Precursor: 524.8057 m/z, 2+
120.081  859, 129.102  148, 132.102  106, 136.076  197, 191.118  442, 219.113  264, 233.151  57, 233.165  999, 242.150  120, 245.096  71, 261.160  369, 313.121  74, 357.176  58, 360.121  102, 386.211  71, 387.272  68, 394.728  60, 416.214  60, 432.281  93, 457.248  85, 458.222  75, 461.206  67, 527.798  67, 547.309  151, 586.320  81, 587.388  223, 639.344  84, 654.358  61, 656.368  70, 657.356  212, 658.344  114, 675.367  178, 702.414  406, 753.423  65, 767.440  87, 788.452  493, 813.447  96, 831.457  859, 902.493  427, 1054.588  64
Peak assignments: 120.081 [F immonium]; 132.102 [y1]; 233.165 [a2]; 242.150 [int(LQ)]; 261.160 [b2]; 357.176 [int(LQD)]; 386.211 [y7-NH3 2+]; 394.728 [y7 2+]; 416.214 [int(DTKA)]; 432.281 [y4]; 458.222 [int(LQDT)]; 547.309 [y5]; 657.356 [y6-H2O]; 658.344 [y6-NH3]; 675.367 [y6]; 788.452 [y7]
Candidate peptides:
* FILQDTKAL (prob. 0.99)
PTMs: none; Molecular formula: C49H81N11O14; Calculated mass: 1047.5964 Da; Backbone bonds with an ion: 5 of 8; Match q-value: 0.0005; Protein's organism: Homo sapiens; Precursor neutral mass: 1047.597 Da

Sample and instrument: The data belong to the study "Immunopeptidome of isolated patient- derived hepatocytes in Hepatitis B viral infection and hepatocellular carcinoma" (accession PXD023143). Sample origin: Homo sapiens. Measurement was carried out with no protease digestion. Fragmentation by HCD; spectra measured on Orbitrap Fusion Lumos.